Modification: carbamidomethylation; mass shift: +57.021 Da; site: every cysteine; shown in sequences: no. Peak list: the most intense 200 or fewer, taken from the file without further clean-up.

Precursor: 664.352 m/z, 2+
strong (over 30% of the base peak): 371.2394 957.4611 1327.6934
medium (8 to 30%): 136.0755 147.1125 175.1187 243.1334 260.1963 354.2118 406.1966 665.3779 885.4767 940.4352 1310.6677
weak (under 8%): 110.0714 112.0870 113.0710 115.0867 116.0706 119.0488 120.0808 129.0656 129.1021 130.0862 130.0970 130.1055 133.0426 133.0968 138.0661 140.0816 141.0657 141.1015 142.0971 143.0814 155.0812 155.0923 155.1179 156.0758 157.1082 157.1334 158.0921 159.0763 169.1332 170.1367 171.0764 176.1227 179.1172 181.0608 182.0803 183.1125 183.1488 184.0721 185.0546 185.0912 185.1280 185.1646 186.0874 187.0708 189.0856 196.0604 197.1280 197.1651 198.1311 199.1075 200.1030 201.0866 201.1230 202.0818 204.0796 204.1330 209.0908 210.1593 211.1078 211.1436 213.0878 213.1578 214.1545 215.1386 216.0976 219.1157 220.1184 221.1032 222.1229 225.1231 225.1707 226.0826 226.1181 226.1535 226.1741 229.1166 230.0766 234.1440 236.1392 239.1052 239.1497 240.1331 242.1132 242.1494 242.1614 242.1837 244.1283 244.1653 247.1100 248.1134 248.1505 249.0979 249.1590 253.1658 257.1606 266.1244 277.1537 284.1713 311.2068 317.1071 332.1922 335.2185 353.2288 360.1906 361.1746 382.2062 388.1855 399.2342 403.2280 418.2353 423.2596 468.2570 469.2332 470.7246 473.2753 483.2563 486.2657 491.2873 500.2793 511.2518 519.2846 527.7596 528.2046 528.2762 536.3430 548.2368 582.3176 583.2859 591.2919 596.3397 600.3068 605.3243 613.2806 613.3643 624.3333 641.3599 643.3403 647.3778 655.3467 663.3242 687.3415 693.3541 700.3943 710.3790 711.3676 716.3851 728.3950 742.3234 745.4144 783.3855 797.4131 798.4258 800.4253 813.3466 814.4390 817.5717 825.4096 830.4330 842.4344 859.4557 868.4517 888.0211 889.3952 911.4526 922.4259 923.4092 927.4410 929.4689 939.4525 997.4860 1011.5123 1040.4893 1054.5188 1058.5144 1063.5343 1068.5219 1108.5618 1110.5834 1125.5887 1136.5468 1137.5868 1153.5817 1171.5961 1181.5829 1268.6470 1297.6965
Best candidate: RLEELSNDPVR, probability 99%
Mods: none
Backbone bonds with an ion: 10 of 10
Interpreted peaks:
ion	m/z
y1+	175.1187
y3+	371.2394
y4+	486.2657
y5+	600.3068
y6+	687.3415
y7+	800.4253
y8+	929.4689
y9+	1058.5144
y10+	1171.5961
b3+	399.2342
b4+	528.2762
b5+	641.3599
b6+	728.3950
b7+	842.4344
b8+	957.4611
b9+	1054.5188
b9++	527.7596
b10+	1153.5817
y1-H2O+	157.1082
y1-NH3+	158.0921
y2-NH3+	257.1606
y3-H2O+	353.2288
y3-NH3+	354.2118
y4-H2O+	468.2570
y5-NH3+	583.2859
y8-H2O+	911.4526
y9-H2O+	1040.4893
b2-NH3+	253.1658
b3-NH3+	382.2062
b4-NH3+	511.2518
b5-NH3+	624.3333
b6-H2O+	710.3790
b6-NH3+	711.3676
b7-NH3+	825.4096
b8-H2O+	939.4525
b8-NH3+	940.4352
b8-NH3++	470.7246
b10-NH3+	1136.5468
a4+	500.2793
a5+	613.3643
a6+	700.3943
a7+	814.4390
a10+	1125.5887
p-H2O++	655.3467
p+	1327.6934
int(PV-CO)	169.1332
int(LS-H2O)	183.1125
int(SN-H2O)	184.0721
int(DP-CO)	185.0912
int(PV)	197.1280
int(LS)	201.1230
int(SN)	202.0818
int(DP)	213.0878
int(LE-CO)	215.1386
int(LE-H2O)	225.1231
int(ND)	230.0766
int(LE)	243.1334
int(SND)	317.1071
Imm-R-NH3	112.0870
int(PV-CO) isotope	170.1367
y1+ isotope	176.1227
int(PV) isotope	198.1311

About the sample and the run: Species in the dataset: Spodoptera frugiperda and Trichoplusia ni. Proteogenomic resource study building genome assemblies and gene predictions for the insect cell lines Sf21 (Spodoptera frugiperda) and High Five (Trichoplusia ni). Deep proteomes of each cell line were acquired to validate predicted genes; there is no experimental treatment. Sample conditions: strain: Sf21; material: cells; extract: tryptic peptides, high pH reversed-phase prefractionated; method: MaxQuant Andromeda peak list, HCD FTMS. Proteins were subjected to digestion with trypsin. Note that fragments of known charge are reported as if singly charged.